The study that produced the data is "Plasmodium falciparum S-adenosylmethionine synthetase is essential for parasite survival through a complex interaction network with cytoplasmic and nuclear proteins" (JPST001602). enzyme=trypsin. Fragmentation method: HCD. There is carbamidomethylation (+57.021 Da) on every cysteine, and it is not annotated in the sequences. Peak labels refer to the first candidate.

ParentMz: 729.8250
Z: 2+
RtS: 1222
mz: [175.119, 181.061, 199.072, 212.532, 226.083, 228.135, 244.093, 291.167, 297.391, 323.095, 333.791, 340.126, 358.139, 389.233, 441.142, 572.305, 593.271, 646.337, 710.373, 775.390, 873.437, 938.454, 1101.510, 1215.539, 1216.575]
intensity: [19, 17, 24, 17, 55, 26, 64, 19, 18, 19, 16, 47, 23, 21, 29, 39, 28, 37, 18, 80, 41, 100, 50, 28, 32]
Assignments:
y3	389.233
y5	646.337
y6	775.390
y7	938.454
y8	1101.510
y9	1215.539
b2	244.093
b3	358.139
b2-H2O	226.083
b3-H2O	340.126
Peptide candidates:
1. ENNYYEEQIEK - confident, 99%
Modifications: none; Calculated mass: 1457.6311 Da; Precursor error: +3.0 ppm; Bond coverage: 6 of 10; Observed mass: 1457.635 Da